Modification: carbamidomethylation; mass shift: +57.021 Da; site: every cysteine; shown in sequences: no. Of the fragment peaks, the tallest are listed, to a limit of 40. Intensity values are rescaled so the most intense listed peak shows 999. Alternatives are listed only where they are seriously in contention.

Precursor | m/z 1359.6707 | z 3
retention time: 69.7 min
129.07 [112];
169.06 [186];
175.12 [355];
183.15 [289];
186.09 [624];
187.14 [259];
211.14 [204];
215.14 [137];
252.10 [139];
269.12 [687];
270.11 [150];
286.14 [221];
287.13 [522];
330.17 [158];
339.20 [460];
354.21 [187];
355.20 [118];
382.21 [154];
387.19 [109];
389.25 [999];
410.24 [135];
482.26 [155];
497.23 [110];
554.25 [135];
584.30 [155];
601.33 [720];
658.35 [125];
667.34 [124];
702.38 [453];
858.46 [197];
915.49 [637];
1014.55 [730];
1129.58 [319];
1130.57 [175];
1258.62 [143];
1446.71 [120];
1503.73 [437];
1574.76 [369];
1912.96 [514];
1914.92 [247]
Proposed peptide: GQTIDGLATSGFIMNHYTGTVPLQAGSTEDVGGVTPDTLR [fairly confident]
PTMs: none
Mass error: +2.6 ppm
Bonds covered: 15 of 39
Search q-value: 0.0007
Species: Planoprotostelium fungivorum
Precursor neutral mass: 4075.990 Da
Marked peaks:
129.07 [112] (int(AG));
169.06 [186] (b(2)-17);
175.12 [355] (y(1));
183.15 [289] (int(PL-28));
186.09 [624] (b(2));
187.14 [259] (int(TI-28));
211.14 [204] (int(PL));
215.14 [137] (int(TI));
252.10 [139] (?);
269.12 [687] (b(3)-18);
270.11 [150] (b(3)-17);
286.14 [221] (int(IDG));
287.13 [522] (b(3));
330.17 [158] (int(TID));
339.20 [460] (int(PLQ));
354.21 [187] (?);
355.20 [118] (int(GTVP));
382.21 [154] (b(4)-18);
387.19 [109] (int(TIDG));
389.25 [999] (y(3));
410.24 [135] (int(PLQA));
482.26 [155] (?);
497.23 [110] (b(5)-18);
554.25 [135] (b(6)-18);
584.30 [155] (y(5)-17);
601.33 [720] (y(5));
658.35 [125] (?);
667.34 [124] (b(7)-18);
702.38 [453] (y(6));
858.46 [197] (y(8));
915.49 [637] (y(9));
1014.55 [730] (y(10));
1129.58 [319] (y(11));
1130.57 [175] (?);
1258.62 [143] (y(12));
1446.71 [120] (y(14));
1503.73 [437] (y(15));
1574.76 [369] (y(16));
1912.96 [514] (y(19));
1914.92 [247] (?)

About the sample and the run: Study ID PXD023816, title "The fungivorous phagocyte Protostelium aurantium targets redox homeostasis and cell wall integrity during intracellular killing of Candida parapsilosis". The study covers Lodderomyces parapsilosis and Planoprotostelium fungivorum. Experimental condition: material: amoeba trophozoite cytoplasmic granules; medium: 2 mM phosphate buffer with Candida parapsilosis as food; extract: 2% acetic acid extract of membrane pellet, 10 kDa concentrated. Peptides were produced with trypsin as the protease. Source instrument: Q Exactive HF.